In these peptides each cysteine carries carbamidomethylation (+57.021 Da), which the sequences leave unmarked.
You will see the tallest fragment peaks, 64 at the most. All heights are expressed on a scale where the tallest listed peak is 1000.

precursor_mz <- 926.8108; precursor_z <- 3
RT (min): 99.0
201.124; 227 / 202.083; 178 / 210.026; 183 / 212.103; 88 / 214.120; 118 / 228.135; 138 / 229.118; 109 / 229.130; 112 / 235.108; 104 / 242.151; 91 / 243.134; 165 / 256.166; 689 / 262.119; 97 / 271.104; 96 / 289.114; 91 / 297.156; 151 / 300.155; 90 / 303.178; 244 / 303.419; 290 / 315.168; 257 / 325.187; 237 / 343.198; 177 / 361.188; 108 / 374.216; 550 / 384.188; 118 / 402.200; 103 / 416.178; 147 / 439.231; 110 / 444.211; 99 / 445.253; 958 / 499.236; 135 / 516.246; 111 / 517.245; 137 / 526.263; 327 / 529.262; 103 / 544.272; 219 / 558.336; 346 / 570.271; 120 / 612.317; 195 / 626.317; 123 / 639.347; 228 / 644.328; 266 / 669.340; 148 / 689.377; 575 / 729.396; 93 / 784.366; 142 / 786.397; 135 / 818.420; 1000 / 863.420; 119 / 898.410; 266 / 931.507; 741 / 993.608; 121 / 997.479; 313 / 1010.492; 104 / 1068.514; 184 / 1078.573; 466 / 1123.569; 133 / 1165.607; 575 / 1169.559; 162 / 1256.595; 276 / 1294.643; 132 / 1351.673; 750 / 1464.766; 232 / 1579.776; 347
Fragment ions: 303.18 y2+; 374.22 y3+; 445.25 y4+; 558.34 y5+; 689.38 y6+; 818.42 y7+; 931.51 y8+; 1078.57 y9+; 1165.61 y10+; 1294.64 y11+; 1351.67 y12+; 1464.77 y13+; 1579.78 y14+; 256.17 b2+; 343.20 b3+; 544.27 b5+; 786.40 b7+; 325.19 b3-H2O+; 439.23 b4-H2O+; 526.26 b5-H2O+; 639.35 b6-H2O+; 201.12 int(LS); 202.08 int(SN); 214.12 int(NV); 229.12 int(DL); 235.11 int(SF); 243.13 int(LE); 271.10 int(SNS-H2O); 289.11 int(SNS); 297.16 int(LSN-H2O); 300.16 int(LGE); 315.17 int(LSN); 402.20 int(LSNS); 416.18 int(SNVD); 444.21 int(NSLE)
Assignment: (carb)-VLSNSLELSNVDLGESFIEMIAAQR
Est. probability: 85%
Elemental formula: C119H196N32O42S | Calculated mass: 2777.3906 Da | Mass error: +7.2 ppm | Intensity explained: 71% | Cleavages seen: 17 of 24 | Taxon: Candidatus Nitrospira | Measured neutral mass: 2777.411 Da

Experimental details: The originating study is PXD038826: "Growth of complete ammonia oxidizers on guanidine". Source organism: Candidatus Nitrospira inopinata. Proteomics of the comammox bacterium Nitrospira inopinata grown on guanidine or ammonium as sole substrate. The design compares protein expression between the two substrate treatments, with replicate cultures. Protein cleavage by trypsin. The fragmentation method was HCD, and the measurements were made on Q Exactive HF.